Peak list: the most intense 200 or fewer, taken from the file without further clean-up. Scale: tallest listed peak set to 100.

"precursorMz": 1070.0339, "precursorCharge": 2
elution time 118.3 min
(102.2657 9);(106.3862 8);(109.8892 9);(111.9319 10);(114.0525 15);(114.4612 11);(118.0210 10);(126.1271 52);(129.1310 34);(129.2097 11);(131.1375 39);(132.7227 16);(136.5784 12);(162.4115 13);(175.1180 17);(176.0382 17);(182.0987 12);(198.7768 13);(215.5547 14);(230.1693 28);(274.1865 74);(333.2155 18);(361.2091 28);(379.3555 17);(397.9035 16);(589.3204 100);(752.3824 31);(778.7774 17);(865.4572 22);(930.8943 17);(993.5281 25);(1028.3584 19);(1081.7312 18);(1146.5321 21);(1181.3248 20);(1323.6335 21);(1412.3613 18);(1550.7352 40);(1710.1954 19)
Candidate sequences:
1. [TMT6plex]-MLDYLQGSGETPQTDVR (firm)
Monoisotopic mass: 2138.0517 Da
Cleavages seen: 8 of 16
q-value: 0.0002
Measured neutral mass: 2138.053 Da
Matched peaks: 175.1180 y1, 274.1865 y2, 1146.5321 y11, 1550.7352 y14, 361.2091 b1, 589.3204 b3, 752.3824 b4, 865.4572 b5, 993.5281 b6, 1323.6335 b10, 333.2155 a1, 230.1693 intact tag, 126.1271 reporter, 129.1310 reporter, 131.1375 reporter

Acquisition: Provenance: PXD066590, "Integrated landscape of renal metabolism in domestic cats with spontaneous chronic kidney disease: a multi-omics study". Taxon: Felis catus. Sample conditions: material: kidney cortex. Cleaved with trypsin. Note that the instrument was Orbitrap Fusion Lumos.